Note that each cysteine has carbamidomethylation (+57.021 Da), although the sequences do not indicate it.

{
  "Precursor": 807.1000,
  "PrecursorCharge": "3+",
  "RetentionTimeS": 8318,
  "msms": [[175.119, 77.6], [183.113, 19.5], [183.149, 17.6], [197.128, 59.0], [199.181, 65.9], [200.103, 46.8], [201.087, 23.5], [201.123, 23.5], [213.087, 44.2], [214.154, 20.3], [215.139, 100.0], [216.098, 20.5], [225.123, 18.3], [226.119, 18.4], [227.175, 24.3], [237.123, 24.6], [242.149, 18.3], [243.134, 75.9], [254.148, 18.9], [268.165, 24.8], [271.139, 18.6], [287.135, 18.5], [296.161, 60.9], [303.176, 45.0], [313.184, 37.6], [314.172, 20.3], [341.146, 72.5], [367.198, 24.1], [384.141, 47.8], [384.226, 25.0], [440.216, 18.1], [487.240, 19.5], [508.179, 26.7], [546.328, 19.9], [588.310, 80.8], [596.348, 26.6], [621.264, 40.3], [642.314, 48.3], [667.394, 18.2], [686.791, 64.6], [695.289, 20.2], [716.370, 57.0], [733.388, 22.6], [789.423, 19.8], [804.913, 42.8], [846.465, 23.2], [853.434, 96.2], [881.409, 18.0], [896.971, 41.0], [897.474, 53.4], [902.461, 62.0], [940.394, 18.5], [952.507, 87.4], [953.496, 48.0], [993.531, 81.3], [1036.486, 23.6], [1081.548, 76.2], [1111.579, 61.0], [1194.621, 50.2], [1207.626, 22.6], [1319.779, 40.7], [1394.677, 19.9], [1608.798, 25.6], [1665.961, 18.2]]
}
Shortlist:
1. ELAAQLALSQAQLEVHQGEVQR isolated at M+1	probable
Mods: none | Cleavages seen: 13 of 21 | Observed mass: 2418.278 Da (M+1 peak)
Assignments: 175.119 (y1) | 183.113 (internal LS-H2O) | 200.103 (internal AQ) | 201.123 (internal LS) | 214.154 (internal QL-CO) | 215.139 (a2) | 216.098 (internal SQ) | 225.123 (b2-H2O) | 242.149 (internal QL) | 243.134 (b2) | 271.139 (internal AAQ) | 287.135 (internal SQA) | 296.161 (b3-H2O) | 303.176 (y2) | 314.172 (b3) | 367.198 (b4-H2O) | 384.226 (internal LAAQ) | 588.310 (y5) | 716.370 (y6) | 804.913 (y14 2+) | 853.434 (y7) | 896.971 (y16 2+) | 897.474 (y16 2+ M+1) | 952.507 (y8) | 953.496 (y17 2+) | 1081.548 (y9) | 1194.621 (y10) | 1207.626 (b12-NH3) | 1608.798 (y14)

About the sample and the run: The origin of the sample is Homo sapiens. Recorded for this sample: material: colon mucosa biopsy (sigmoid); clinical group: healthy control; method: nanoLC C18, Q Exactive Plus, positive DDA, label-free. Proteolytic enzyme: trypsin. The fragmentation method was HCD.